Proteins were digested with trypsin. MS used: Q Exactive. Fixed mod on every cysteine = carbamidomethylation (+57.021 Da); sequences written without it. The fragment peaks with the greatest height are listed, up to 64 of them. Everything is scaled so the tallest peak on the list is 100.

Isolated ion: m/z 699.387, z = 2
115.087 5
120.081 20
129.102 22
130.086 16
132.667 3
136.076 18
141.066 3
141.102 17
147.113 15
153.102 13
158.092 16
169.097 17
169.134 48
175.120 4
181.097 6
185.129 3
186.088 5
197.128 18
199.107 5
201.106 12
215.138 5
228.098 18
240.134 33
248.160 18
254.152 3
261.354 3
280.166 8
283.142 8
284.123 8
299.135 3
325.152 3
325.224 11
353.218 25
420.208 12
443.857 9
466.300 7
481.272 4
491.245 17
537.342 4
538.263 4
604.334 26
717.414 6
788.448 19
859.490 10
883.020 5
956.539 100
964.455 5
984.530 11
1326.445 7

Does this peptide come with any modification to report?
No, nothing to report.

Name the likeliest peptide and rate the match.
GSTPVPAAILAGDTK
Reliability: 99%

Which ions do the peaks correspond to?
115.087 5 ?
120.081 20 ?
129.102 22 y1-H2O
130.086 16 y1-NH3
132.667 3 ?
136.076 18 ?
141.066 3 ?
141.102 17 ?
147.113 15 y1
153.102 13 ?
158.092 16 ?
169.097 17 ?
169.134 48 ?
175.120 4 ?
181.097 6 ?
185.129 3 ?
186.088 5 ?
197.128 18 ?
199.107 5 ?
201.106 12 ?
215.138 5 ?
228.098 18 b3-H2O
240.134 33 internal PAA
248.160 18 y2
254.152 3 ?
261.354 3 ?
280.166 8 ?
283.142 8 ?
284.123 8 ?
299.135 3 ?
325.152 3 b4-H2O
325.224 11 ?
353.218 25 internal PAAI
420.208 12 y4
443.857 9 ?
466.300 7 internal PAAIL
481.272 4 ?
491.245 17 y5
537.342 4 internal PAAILA
538.263 4 ?
604.334 26 y6
717.414 6 y7
788.448 19 y8
859.490 10 y9
883.020 5 ?
956.539 100 y10
964.455 5 ?
984.530 11 ?
1326.445 7 ?

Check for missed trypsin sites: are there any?
None were missed.